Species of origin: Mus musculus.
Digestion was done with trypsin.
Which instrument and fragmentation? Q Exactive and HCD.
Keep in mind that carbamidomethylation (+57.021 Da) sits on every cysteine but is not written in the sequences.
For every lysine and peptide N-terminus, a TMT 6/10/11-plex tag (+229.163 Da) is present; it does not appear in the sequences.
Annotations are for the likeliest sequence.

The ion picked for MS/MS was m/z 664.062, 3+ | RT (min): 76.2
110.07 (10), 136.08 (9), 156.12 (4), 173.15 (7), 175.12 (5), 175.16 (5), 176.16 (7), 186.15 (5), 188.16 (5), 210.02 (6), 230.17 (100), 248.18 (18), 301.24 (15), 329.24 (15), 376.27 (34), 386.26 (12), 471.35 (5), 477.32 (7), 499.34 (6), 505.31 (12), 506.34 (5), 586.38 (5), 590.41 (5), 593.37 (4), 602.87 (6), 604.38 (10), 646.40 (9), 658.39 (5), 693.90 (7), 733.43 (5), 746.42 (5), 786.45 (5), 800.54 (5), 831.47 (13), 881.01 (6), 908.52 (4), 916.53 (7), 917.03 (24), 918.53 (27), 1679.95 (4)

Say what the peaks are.
376.27	y(1) +K
505.31	y(2) +E
604.38	y(3) +V
733.43	y(4) +E
602.87	y(6)^2 +NK
746.42	y(9)^2 +SAE
831.47	y(11)^2 +GI
329.24	b(1) +V
386.26	b(2) +G
499.34	b(3) +I
586.38	b(4) +S
786.45	b(6) +AE
693.90	b(9)^2 +NKE
301.24	a(1)
471.35	a(3)
658.39	p-NH3^3
230.17	whole tag

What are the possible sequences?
{"VGISAENKEVEK": "99%"}

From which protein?
PSME3-interacting protein (Psme3ip1, Q91WE2), residues 122 to 133.

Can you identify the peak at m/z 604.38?
m/z 604.38 = y(3); the last 3 residues (VEK), charge 1+.